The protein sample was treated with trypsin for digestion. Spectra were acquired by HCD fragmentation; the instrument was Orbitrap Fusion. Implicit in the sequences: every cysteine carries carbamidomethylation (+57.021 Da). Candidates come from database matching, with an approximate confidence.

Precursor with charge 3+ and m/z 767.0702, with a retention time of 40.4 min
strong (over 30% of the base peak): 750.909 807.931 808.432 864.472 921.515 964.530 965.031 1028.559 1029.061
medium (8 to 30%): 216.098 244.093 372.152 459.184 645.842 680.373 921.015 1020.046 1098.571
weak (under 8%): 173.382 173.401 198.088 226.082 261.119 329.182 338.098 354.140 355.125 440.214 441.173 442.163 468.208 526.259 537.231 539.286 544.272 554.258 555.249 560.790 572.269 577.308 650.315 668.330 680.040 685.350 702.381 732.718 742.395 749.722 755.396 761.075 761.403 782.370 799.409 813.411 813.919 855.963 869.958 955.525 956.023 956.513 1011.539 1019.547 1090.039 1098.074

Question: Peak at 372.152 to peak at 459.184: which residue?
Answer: The step is 87.032; serine (S) has residue mass 87.032 and matches it.

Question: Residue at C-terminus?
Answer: Arginine, symbol R.

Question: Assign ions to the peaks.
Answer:
  216.098 a2
  226.082 b2-H2O
  244.093 b2
  329.182 internal-QSL
  354.140 b3-H2O
  355.125 b3-NH3
  372.152 b3
  441.173 b4-H2O
  459.184 b4
  544.272 a5
  554.258 b5-H2O
  560.790 y9++
  572.269 b5
  577.308 y5
  645.842 y11++
  668.330 b6-NH3
  685.350 b6
  702.381 y12++
  742.395 y13-NH3++
  750.909 y13++
  761.075 precursor-H2O+++
  761.403 precursor-NH3+++
  782.370 b7-NH3
  807.931 y14++
  808.432 y14++ iso1
  855.963 y15-NH3++
  864.472 y15++
  921.015 y16++
  921.515 y16++ iso1
  955.525 y17-H2O++
  956.023 y17-NH3++
  964.530 y17++
  965.031 y17++ iso1
  1019.547 y18-H2O++
  1020.046 y18-NH3++
  1028.559 y18++
  1029.061 y18++ iso1

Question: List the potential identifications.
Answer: NEQSLLNPIGINCIRPFGTR
Estimated confidence: almost certain, 99%

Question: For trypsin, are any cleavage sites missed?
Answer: None were missed.

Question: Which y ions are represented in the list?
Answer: y5, y9, y11, y12, y13, y14, y15, y16, y17 and y18.

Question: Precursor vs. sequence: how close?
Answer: We calculate m/z 767.0707, so the error is -0.7 ppm.

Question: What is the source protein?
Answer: Phage tail sheath protein (FEAC_28460, A0A0D8FR14), residues 378 to 397.